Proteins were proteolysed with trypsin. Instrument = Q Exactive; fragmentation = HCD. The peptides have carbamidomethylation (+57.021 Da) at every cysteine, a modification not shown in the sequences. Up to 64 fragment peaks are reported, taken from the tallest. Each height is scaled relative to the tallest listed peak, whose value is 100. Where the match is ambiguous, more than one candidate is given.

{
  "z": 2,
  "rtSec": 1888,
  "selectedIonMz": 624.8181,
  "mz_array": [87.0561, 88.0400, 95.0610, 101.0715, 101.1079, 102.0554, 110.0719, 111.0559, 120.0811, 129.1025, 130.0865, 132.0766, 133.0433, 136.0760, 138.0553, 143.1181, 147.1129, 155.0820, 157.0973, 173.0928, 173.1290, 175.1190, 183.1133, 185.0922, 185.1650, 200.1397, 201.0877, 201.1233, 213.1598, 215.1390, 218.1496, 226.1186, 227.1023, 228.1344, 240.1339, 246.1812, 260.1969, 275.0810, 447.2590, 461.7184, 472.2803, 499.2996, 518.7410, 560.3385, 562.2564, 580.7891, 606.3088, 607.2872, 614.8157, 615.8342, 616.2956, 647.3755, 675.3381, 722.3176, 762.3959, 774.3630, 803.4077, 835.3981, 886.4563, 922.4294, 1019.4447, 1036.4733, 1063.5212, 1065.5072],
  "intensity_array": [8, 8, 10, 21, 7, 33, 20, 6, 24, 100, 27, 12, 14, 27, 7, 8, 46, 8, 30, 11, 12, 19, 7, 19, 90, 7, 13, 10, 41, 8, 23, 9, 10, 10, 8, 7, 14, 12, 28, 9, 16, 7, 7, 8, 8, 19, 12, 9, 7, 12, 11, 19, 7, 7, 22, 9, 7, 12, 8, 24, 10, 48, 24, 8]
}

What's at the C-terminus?
K = lysine.

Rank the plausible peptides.
* VLNCDSITQAK: 0.99

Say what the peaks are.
{"y(1)": 147.11, "y(2)": 218.15, "y(4)": 447.26, "y(5)": 560.34, "y(6)": 647.38, "y(7)": 762.40, "y(8)": 922.43, "y(8)++": 461.72, "y(9)": 1036.47, "y(9)++": 518.74, "b(2)": 213.16, "y(1)-H2O": 129.10, "y(1)-NH3": 130.09, "y(2)-H2O": 200.14, "y(2)-NH3": 201.12, "y(9)-NH3": 1019.44, "a(2)": 185.17, "imm(N)": 87.06, "imm(D)": 88.04, "imm(Q)": 101.07, "imm(K)": 101.11, "imm(C(cam))": 133.04}

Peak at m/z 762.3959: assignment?
The m/z 762.3959 peak is y(7), meaning the last 7 residues (DSITQAK), charge 1+.

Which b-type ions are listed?
b2.

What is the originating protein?
Plexin-A3 (PLXNA3, P51805, Homo sapiens), residues 1497 to 1507; the same sequence is also encoded elsewhere (other genes: 1).